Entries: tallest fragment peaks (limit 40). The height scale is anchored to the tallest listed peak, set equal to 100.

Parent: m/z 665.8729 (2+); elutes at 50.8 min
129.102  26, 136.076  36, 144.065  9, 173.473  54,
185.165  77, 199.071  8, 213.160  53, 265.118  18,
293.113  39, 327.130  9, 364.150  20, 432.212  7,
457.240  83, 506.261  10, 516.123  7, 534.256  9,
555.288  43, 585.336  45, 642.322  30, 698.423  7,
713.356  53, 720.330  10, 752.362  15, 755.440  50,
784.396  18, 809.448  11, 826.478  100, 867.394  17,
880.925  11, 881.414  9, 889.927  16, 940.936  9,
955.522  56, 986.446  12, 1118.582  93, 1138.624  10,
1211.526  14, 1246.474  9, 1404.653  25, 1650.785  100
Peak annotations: y4+ = 457.240, y5+ = 585.336, y6+ = 698.423, y7+ = 755.440, y8+ = 826.478, y9+ = 955.522, y10+ = 1118.582, b2+ = 213.160, y8-NH3+ = 809.448, a2+ = 185.165, int YE-CO = 265.118, int YE = 293.113, int YEA = 364.150, immonium Y = 136.076
Assignment: LVYEAGLKPNNL - near certain, 99%
Chemical formula: C61H99N15O18 | Calculated mass: 1329.7293 Da | Error: +1.5 ppm | Intensity explained: 56% | Backbone bonds with an ion: 7 of 11 | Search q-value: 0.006 | From protein: Serotransferrin (TF, Q29443) | Order not fixed by the main ion series: L1-V2, P9-L12

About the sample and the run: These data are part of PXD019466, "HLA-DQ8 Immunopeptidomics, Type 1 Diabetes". The specimen is from Homo sapiens. Peptides presented by HLA-DQ8 were immunopurified from one EBV-transformed B lymphoblastoid cell line to identify linear, spliced and modified peptides. The design is a single sample split into HPLC fractions, with no comparison between conditions. The sample: material: B lymphoblastoid cells (EBV-transformed), HLA-DQ8 immunopurified peptides; extract: anti-HLA-DQ immunoaffinity, acid elution. No enzymatic digestion preceded the measurement of these peptides. The measurements were made on Orbitrap Fusion.